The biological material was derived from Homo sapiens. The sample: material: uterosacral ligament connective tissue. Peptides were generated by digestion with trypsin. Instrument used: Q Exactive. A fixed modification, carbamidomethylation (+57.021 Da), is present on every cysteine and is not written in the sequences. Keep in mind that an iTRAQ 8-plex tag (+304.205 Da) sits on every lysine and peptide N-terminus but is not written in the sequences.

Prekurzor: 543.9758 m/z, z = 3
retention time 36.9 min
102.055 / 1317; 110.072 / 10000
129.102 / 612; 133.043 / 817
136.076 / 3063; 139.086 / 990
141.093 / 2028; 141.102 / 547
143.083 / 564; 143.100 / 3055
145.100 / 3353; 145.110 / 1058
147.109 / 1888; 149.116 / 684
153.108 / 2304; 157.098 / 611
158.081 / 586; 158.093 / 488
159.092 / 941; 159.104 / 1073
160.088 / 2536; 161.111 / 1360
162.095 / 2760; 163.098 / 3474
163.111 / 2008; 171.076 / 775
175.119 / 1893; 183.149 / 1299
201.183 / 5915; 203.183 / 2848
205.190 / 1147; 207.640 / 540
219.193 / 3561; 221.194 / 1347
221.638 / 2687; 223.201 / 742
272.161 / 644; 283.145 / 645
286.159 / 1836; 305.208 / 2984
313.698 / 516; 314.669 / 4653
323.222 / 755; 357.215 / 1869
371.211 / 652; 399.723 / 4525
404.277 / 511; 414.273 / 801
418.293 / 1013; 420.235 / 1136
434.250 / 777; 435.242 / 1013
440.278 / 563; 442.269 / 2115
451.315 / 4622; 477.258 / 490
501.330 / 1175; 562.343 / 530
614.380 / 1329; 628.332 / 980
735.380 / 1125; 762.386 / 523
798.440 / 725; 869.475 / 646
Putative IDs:
1. HEGLGAFYK (prob. 99%)
Modified residues: only the fixed ones
Chemical formula: C62[13C]14H116N18[15N]2O19
Monoisotopic mass: 1628.9136 Da
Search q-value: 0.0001
Protein's organism: Homo sapiens
Peak annotations:
- 102.06: E immonium
- 110.07: H immonium
- 136.08: Y immonium
- 221.64: b1^2
- 286.16: b2^2
- 305.21: intact tag
- 314.67: b3^2
- 371.21: b4^2
- 399.72: b5^2
- 414.27: a1
- 435.24: b6^2
- 442.27: b1
- 451.32: y1
- 614.38: y2
- 628.33: b3
- 798.44: b5
- 869.48: b6